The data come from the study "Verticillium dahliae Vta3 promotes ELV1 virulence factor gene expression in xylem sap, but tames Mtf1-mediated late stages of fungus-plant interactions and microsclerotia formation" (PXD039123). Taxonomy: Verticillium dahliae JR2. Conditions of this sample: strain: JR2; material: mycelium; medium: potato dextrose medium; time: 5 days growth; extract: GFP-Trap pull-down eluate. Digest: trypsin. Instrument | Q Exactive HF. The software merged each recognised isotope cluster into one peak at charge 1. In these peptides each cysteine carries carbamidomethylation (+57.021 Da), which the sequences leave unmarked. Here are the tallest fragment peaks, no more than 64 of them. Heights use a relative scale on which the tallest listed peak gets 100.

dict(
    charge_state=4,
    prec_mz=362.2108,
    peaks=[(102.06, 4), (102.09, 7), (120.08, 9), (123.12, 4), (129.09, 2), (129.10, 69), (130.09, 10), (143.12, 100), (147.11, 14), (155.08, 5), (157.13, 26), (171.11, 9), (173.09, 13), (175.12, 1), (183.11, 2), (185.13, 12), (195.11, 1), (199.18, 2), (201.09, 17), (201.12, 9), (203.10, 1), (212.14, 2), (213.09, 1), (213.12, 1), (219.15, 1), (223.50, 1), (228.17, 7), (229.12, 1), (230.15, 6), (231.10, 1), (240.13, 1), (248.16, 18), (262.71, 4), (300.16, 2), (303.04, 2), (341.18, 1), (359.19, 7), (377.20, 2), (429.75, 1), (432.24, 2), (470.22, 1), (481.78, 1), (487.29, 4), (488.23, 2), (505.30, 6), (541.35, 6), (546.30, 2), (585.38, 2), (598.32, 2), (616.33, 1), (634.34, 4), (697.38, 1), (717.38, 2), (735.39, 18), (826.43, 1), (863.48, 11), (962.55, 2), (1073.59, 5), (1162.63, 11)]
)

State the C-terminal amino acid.
Lysine, written K.

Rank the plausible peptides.
GLLAEVKTEKETK
Match confidence: 0.99

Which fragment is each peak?
102.06 → Imm-E
129.10 → y1-18
130.09 → y1-17
143.12 → a2
147.11 → y1
157.13 → int LA-28
171.11 → b2
173.09 → int AE-28
185.13 → int LA
201.09 → int AE
201.12 → int EV-28
203.10 → int TE-28
213.09 → int TE-18
228.17 → int VK
229.12 → int EV
230.15 → y2-18
231.10 → int TE
248.16 → y2
300.16 → int AEV
359.19 → y3-18
377.20 → y3
432.24 → y7(2+)
481.78 → y8(2+)
487.29 → y4-18
488.23 → int TEKE
505.30 → y4
546.30 → y9(2+)
616.33 → y5-18
634.34 → y5
717.38 → y6-18
735.39 → y6
863.48 → y7
962.55 → y8
1073.59 → y9-18
1162.63 → y10

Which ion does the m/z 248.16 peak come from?
The peak at m/z 248.16 comes from y2, that is, the last 2 residues (TK), charge 1+.

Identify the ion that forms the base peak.
The annotation at m/z 143.12 is a2, which stands for the first 2 residues (GL), charge 1+, minus CO.